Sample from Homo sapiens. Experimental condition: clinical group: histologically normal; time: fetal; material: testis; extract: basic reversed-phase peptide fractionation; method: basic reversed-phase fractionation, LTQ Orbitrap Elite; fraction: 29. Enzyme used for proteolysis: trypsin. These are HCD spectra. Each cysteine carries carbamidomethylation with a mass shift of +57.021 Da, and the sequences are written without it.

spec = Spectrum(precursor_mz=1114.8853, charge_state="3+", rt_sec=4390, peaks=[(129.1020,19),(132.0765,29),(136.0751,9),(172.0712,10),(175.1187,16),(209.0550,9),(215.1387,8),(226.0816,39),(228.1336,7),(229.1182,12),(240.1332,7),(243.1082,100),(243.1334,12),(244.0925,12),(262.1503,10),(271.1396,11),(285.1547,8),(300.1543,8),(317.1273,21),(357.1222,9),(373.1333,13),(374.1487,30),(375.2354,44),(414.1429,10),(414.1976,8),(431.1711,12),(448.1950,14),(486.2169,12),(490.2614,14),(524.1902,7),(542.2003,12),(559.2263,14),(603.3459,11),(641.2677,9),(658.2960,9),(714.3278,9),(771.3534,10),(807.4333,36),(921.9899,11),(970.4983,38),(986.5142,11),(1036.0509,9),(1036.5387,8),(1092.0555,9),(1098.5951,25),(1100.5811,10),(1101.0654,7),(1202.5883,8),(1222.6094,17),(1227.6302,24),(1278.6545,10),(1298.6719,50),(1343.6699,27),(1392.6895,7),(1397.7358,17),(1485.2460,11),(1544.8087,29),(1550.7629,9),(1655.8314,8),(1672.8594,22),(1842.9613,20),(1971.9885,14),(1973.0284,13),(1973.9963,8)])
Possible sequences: {"NQMGQVEIEDQVEGLQFVAEKYGFIDLSR": "confident"}
PTMs: none
Chemical formula: C147H228N38O49S
Bonds covered: 22 of 28
From protein: Dipeptidyl peptidase 9 (DPP9, Q86TI2)
Position in protein: 695-723
Species: Homo sapiens
Order not fixed by the main ion series: N1-Q2, I8-Q11, G14-L15, G23-F24
Marked peaks: {"175.1187": "y1", "262.1503": "y2", "375.2354": "y3", "490.2614": "y4", "603.3459": "y5", "807.4333": "y7", "970.4983": "y8", "1098.5951": "y9", "1227.6302": "y10", "1298.6719": "y11", "1397.7358": "y12", "1544.8087": "y13", "1672.8594": "y14", "1842.9613": "y16", "921.9899": "y16++", "986.5142": "y17++", "1036.0509": "y18++", "1278.6545": "y22++", "1392.6895": "y24++", "1485.2460": "y26++", "1550.7629": "y27++", "243.1082": "b2", "374.1487": "b3", "431.1711": "b4", "559.2263": "b5", "658.2960": "b6", "1655.8314": "y14-NH3", "226.0816": "b2-NH3", "357.1222": "b3-NH3", "414.1429": "b4-NH3", "542.2003": "b5-NH3", "641.2677": "b6-NH3", "215.1387": "internal EI-CO", "228.1336": "internal QV", "229.1182": "internal VE", "243.1334": "internal EI", "244.0925": "internal DQ", "285.1547": "internal GQV", "300.1543": "internal EGL", "317.1273": "internal QMG", "373.1333": "internal EDQ", "414.1976": "internal GQVE", "486.2169": "internal IEDQ", "136.0751": "imm Y"}